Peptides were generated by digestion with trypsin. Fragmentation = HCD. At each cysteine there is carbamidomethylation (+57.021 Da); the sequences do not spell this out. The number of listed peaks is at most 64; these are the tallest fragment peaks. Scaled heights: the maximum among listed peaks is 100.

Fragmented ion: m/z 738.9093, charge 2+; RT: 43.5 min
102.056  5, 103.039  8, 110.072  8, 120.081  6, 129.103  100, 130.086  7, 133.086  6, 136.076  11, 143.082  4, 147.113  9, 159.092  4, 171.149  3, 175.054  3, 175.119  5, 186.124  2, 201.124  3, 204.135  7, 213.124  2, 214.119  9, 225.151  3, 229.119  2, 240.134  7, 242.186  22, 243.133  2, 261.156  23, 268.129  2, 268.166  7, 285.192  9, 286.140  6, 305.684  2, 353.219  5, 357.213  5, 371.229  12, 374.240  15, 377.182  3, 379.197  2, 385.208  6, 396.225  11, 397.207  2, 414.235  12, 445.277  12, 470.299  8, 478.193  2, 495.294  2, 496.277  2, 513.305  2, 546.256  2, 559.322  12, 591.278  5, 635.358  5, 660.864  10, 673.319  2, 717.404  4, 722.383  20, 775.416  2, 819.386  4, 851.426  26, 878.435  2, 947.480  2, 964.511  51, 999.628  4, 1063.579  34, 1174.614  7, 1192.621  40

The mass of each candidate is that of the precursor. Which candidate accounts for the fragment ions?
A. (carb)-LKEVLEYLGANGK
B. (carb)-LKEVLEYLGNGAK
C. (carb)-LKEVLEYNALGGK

It is C, (carb)-LKEVLEYNALGGK. Tally of matched b and y ions: 12 for A, 11 for B and 15 for C.

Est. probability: 0.85
Marked peaks: 147.113 is y1, 204.135 is y2, 261.156 is y3, 374.240 is y4, 445.277 is y5, 559.322 is y6, 722.383 is y7, 851.426 is y8, 964.511 is y9, 1063.579 is y10, 1192.621 is y11, 660.864 is y12++, 285.192 is b2, 414.235 is b3, 513.305 is b4, 130.086 is y1-NH3, 186.124 is y2-H2O, 357.213 is y4-NH3, 947.480 is y9-NH3, 1174.614 is y11-H2O, 268.166 is b2-NH3, 396.225 is b3-H2O, 397.207 is b3-NH3, 495.294 is b4-H2O, 496.277 is b4-NH3, 129.103 is a1, 201.124 is internal-EV-CO, 229.119 is internal-EV, 243.133 is internal-LE, 470.299 is internal-KEVL, 478.193 is internal-EYNA, 102.056 is imm(E), 136.076 is imm(Y)